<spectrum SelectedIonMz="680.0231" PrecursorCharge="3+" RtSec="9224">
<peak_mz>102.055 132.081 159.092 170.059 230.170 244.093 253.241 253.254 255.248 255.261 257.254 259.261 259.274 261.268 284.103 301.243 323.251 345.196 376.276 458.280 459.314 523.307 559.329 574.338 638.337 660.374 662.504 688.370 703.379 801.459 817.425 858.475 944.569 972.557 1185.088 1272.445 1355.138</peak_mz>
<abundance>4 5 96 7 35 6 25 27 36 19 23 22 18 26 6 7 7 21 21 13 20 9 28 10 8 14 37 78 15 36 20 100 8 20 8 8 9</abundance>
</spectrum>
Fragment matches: 376.276 y1, 523.307 y2, 638.337 y3, 345.196 b1, 458.280 b2, 559.329 b3, 688.370 b4, 801.459 b5, 858.475 b6, 459.314 y2-CH4SO, 574.338 y3-CH4SO, 703.379 y4-CH4SO, 817.425 y5-CH4SO, 660.374 a4, 244.093 int(NE), 102.055 immonium E, 159.092 immonium W, 230.170 tag ion
First choice: (tmt)-DLTELGLWNEDM(ox)K(tmt), probability 99%
Modifications: a TMT 6/10/11-plex tag on the N-terminus, oxidation on M12 and a TMT 6/10/11-plex tag on K13
Elemental formula: C84[13C]8H146N18[15N]2O29S
Calculated monoisotopic mass: 2037.0494 Da
Mass error: -1.0 ppm
Explained intensity: 63%
Backbone bonds with an ion: 9 of 12
Protein: Ribonucleoside-diphosphate reductase subunit M1 (MGAL_10B016228, A0A8B6FGC7)
Taxon: Mytilus galloprovincialis
Precursor neutral mass: 2037.047 Da

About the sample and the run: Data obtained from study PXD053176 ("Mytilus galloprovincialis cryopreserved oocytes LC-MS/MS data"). Taxonomy: Mytilus galloprovincialis. Sample conditions: material: oocytes; multiplexed conditions: seawater control, DMSO 1.5 M, ethylene glycol 1.5 M, each cryoprotectant with flash freezing or monitored slow freezing; fraction: 4. Digested with trypsin. Instrument used: LTQ Orbitrap Elite.